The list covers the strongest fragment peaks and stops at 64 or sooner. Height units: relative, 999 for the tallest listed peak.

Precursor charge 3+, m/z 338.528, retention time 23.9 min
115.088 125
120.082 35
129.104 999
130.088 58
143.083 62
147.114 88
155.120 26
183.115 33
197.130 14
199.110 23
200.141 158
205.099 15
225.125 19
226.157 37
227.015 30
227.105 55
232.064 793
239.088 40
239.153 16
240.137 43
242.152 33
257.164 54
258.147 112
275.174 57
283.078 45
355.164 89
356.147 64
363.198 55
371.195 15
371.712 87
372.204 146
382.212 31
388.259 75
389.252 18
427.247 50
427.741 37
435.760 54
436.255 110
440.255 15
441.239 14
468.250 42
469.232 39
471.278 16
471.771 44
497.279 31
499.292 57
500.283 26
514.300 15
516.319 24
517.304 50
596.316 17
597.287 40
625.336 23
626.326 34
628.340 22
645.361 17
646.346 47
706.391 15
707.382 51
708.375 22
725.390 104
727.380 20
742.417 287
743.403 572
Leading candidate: AAKPEQ(deam)IQK
How sure: firm
Mods: deamidation on Q6
Theoretical neutral mass: 1012.5553 Da
Matched intensity: 58%
Backbone bonds with an ion: 8 of 8
Assignments:
147.11: y(1)
275.17: y(2)
388.26: y(3)
517.30: y(4)
646.35: y(5)
743.40: y(6)
372.20: y(6)++
436.26: y(7)++
471.77: y(8)++
143.08: b(2)
497.28: b(5)
626.33: b(6)
129.10: y(1)-H2O
130.09: y(1)-NH3
257.16: y(2)-H2O
258.15: y(2)-NH3
499.29: y(4)-H2O
628.34: y(5)-H2O
725.39: y(6)-H2O
363.20: y(6)-H2O++
427.25: y(7)-H2O++
427.74: y(7)-NH3++
240.14: b(5)-H2O++
115.09: a(2)
356.15: internal-PEQ(deam)
371.20: internal-Q(deam)IQ
469.23: internal-PEQ(deam)I

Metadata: Sample organism: Homo sapiens. Digest: trypsin. How were the ions fragmented? By HCD.